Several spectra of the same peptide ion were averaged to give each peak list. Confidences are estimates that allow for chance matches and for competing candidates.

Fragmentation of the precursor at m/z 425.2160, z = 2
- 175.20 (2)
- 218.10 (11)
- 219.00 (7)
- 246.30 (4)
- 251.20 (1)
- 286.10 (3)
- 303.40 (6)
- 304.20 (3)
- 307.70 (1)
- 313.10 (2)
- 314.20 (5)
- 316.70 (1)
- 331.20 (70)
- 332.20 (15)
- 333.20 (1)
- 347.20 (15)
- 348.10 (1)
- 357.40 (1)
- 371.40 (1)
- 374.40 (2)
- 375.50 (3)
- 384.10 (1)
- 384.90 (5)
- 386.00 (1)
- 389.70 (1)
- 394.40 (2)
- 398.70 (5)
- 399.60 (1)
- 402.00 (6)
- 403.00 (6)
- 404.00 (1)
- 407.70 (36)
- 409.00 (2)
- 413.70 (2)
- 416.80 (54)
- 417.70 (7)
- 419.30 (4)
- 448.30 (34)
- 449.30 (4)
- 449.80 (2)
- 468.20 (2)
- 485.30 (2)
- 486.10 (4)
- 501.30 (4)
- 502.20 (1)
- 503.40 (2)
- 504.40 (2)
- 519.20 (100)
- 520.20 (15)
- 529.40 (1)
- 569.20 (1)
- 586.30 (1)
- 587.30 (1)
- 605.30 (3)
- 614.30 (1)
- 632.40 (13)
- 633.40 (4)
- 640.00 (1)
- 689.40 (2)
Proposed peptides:
#1 C[+57.0215]GIATTAR 99%
Modifications: carbamidomethylation on C1
Formula: C33H60N12O12S
Explained intensity: 57%
Source protein: Oxidoreductase YdhF (ydhF, P76187)
Species: Escherichia coli
Interpreted peaks: {"246.30": "y2", "347.20": "y3", "448.30": "y4", "519.20": "y5", "632.40": "y6", "689.40": "y7", "218.10": "b2", "331.20": "b3", "501.30": "y5-H2O", "313.10": "b3-H2O", "485.30": "b5-H2O", "449.30": "y4 iso1", "502.20": "y5-H2O iso1", "520.20": "y5 iso1", "633.40": "y6 iso1"}

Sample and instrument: Sampled organism(s): Escherichia coli. These are CID spectra. Fragment m/z values are accurate only to about 0.5.